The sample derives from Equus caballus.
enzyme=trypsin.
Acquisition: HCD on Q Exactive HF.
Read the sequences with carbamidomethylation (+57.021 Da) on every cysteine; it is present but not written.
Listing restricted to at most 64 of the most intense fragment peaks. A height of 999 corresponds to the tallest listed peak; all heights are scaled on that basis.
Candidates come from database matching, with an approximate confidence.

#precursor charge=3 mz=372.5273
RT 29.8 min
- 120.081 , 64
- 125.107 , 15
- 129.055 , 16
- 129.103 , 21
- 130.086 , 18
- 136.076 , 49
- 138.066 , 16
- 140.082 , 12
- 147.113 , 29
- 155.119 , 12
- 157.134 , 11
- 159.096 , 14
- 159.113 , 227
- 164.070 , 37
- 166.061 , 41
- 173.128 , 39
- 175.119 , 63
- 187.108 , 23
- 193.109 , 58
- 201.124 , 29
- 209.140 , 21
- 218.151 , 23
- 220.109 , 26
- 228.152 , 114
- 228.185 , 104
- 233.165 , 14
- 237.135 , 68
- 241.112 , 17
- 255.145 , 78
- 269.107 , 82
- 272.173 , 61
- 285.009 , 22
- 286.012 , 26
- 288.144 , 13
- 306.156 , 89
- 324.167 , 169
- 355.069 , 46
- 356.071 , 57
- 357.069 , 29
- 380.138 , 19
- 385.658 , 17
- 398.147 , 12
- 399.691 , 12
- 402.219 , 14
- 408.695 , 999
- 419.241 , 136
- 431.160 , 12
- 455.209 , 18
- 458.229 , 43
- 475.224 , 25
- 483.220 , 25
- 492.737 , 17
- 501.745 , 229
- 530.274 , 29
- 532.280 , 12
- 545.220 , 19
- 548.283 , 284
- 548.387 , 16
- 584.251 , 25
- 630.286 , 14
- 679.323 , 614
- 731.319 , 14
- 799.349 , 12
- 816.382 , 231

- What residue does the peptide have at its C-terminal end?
  R (arginine).

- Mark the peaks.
  * 175.119 = y1
* 272.173 = y2
* 419.241 = y3
* 548.283 = y4
* 679.323 = y5
* 816.382 = y6
* 408.695 = y6^2
* 458.229 = y7^2
* 501.745 = y8^2
* 201.124 = b2
* 255.145 = y2-NH3
* 530.274 = y4-H2O
* 799.349 = y6-NH3
* 399.691 = y6-H2O^2
* 492.737 = y8-H2O^2
* 173.128 = a2
* 159.113 = internal SV-CO
* 187.108 = internal SV
* 209.140 = internal VH-CO
* 237.135 = internal VH
* 241.112 = internal HM-CO
* 269.107 = internal HM
* 306.156 = internal SVH-H2O
* 324.167 = internal SVH
* 380.138 = internal HME-H2O
* 398.147 = internal HME
* 455.209 = internal SVHM
* 545.220 = internal HMEF
* 120.081 = immonium F

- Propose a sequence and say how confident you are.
  LSVHMEFPR - firm, 99%

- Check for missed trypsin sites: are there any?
  No.

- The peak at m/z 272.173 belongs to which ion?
  Peak m/z 272.173 -> y2: the last 2 residues (PR), charge 1+.

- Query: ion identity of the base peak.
  m/z 408.695 corresponds to y6^2, i.e. the last 6 residues (HMEFPR), charge 2+.